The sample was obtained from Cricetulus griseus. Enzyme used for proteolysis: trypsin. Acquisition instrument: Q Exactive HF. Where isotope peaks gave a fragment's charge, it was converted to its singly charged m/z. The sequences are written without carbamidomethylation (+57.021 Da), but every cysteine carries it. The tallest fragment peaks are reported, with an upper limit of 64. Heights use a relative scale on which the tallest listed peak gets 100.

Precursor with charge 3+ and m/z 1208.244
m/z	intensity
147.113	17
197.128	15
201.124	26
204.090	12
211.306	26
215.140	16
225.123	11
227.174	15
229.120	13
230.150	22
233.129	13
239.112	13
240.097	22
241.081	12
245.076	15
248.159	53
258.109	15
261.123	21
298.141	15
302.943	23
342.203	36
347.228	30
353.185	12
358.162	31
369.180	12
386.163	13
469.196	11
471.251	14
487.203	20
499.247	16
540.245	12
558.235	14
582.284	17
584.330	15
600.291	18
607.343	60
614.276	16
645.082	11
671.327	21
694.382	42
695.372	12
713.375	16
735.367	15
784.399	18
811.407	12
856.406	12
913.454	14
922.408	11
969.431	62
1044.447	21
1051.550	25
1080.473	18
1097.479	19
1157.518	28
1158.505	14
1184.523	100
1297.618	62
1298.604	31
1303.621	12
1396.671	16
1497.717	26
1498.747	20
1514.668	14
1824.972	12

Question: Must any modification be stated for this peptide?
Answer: No modification to report.

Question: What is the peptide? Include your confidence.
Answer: IIDLEEAEDEIEDIQQEITVLSQCDSPYVTK, 99%

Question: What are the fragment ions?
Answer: y(10) = 1184.52, y(8) = 969.43, y(11) = 1297.62, y(5) = 607.34, y(2) = 248.16, y(6) = 694.38, b(3) = 342.20, int. DLE = 358.16, y(3) = 347.23, b(10) = 1157.52, y(13) = 1497.72, int. TV = 201.12, int. QE-H2O = 240.10, y(2)-H2O = 230.15, int. PY = 261.12, int. DLEE = 487.20, y(9) = 1097.48, b(7) = 784.40, y(9)-NH3 = 1080.47, y(1) = 147.11, y(12) = 1396.67, int. IQQE = 499.25, b(6) = 713.38, int. IT = 215.14, int. IT-H2O = 197.13, int. ED = 245.08, b(5) = 584.33, int. QE = 258.11, b(2) = 227.17, b(8) = 913.45, b(13) = 1514.67, int. QQE = 386.16, int. PY-CO = 233.13, y(9)-H2O++ = 540.25, b(6)-H2O = 695.37

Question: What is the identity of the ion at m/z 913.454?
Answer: The signal at m/z 913.454 is annotated b(8): the first 8 residues (IIDLEEAE), charge 1+.

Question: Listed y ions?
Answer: y1, y2, y3, y5, y6, y8, y9, y10, y11, y12 and y13.

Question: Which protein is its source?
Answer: Serine/threonine-protein kinase 24 (Stk24, A0A9J7JAB2), residues 101 to 131.